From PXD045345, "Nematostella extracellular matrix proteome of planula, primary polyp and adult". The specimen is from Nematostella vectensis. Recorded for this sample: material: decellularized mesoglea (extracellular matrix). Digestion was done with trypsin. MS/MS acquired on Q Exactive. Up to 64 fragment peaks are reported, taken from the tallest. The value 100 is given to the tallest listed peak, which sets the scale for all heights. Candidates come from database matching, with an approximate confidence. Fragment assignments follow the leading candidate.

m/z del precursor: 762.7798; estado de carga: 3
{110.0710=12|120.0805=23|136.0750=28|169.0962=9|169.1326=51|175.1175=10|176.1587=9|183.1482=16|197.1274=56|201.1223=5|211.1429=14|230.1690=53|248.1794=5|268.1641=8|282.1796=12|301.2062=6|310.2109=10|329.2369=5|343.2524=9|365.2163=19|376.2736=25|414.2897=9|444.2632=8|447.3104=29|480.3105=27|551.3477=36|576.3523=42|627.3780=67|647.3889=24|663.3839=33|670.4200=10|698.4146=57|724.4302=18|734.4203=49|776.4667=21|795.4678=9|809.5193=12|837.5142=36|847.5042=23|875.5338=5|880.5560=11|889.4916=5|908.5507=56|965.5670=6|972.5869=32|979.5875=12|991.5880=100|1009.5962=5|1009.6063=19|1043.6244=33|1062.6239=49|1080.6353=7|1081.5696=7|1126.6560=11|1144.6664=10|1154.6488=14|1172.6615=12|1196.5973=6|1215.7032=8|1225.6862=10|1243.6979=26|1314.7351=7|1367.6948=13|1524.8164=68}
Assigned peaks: {"110.07": "H immonium", "120.08": "F immonium", "136.08": "Y immonium", "169.10": "int(AP)", "169.13": "int(PV-CO)", "183.15": "int(PL-CO)", "197.13": "int(PV)", "201.12": "int(IS)", "211.14": "int(PL)", "230.17": "tag ion", "268.16": "int(APV)", "282.18": "int(PLA)", "310.21": "int(PVI)", "343.25": "b1", "447.31": "y2", "480.31": "b2", "576.35": "y3", "627.38": "b3", "647.39": "y4", "724.43": "b4", "734.42": "y5", "809.52": "a5", "837.51": "b5", "847.50": "y6", "880.56": "a6", "908.55": "b6", "991.59": "b7-H2O", "1009.61": "b7", "1043.62": "y8", "1144.67": "a8", "1154.65": "b8-H2O", "1172.66": "b8", "1215.70": "a9", "1225.69": "b9-H2O", "1243.70": "b9"}
Best candidate: [+229.1629]-IHFPLATYAPVISAEK[+229.1629]A 99%
PTMs: a TMT 6/10/11-plex tag on the N-terminus and a TMT 6/10/11-plex tag on K16; Formula: C103[13C]8H174N22[15N]2O27; Precursor mass error: -0.6 ppm; Intensity explained: 65%; Cleavages seen: 14 of 16; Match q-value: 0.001; Termini: one end was not made by the enzyme